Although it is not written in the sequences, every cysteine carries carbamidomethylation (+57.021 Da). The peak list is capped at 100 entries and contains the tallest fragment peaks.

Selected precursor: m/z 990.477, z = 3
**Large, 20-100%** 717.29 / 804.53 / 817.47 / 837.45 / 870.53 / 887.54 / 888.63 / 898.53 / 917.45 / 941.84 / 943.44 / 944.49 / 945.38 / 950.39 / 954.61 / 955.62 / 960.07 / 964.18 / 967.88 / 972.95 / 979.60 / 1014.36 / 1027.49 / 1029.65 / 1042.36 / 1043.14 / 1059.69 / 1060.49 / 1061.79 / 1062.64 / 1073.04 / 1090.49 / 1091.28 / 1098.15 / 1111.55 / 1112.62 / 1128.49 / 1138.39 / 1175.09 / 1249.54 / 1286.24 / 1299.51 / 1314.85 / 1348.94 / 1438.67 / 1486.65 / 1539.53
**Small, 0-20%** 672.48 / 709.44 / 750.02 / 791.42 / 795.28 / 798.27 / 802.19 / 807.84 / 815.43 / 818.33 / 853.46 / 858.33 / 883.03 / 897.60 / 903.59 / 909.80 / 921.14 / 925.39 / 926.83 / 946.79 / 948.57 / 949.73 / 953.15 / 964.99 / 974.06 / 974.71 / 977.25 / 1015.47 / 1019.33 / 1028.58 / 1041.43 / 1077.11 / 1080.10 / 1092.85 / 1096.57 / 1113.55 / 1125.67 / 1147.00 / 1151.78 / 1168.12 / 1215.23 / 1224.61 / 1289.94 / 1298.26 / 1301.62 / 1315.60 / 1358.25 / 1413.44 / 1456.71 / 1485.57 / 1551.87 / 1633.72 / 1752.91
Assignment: GVLDGQFDDLPEQAFYMVGGIDEVVQK
Conf.: strong, 90%
Molecular formula: C133H201N31O44S | Calculated monoisotopic mass: 2968.4164 Da | Share of listed intensity explained: 18% | Bond coverage: 7 of 26 | Source protein: ATP synthase subunit beta (KP509_02G065800, A0A8T2VAM3) | Protein's organism: Ceratopteris richardii | Measured neutral mass: 2968.409 Da
Peaks accounted for:
  887.54 y8
  944.49 y9
  955.62 y17 2+
  1456.71 y26 2+
  1485.57 b14
  898.53 b16 2+
  964.18 b17 2+
  1042.36 b19 2+
  717.29 y6 or b7
  888.63 y8 M+1
  945.38 y9 M+1

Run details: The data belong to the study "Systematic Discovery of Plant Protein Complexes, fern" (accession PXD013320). The sample was prepared from Ceratopteris richardii. The sample: run type: fraction series; material: frond extract; extract: native extract, size exclusion chromatography. Proteins were proteolysed with trypsin. Which instrument? Orbitrap Fusion. Expect fragment mass errors of up to 0.5 m/z.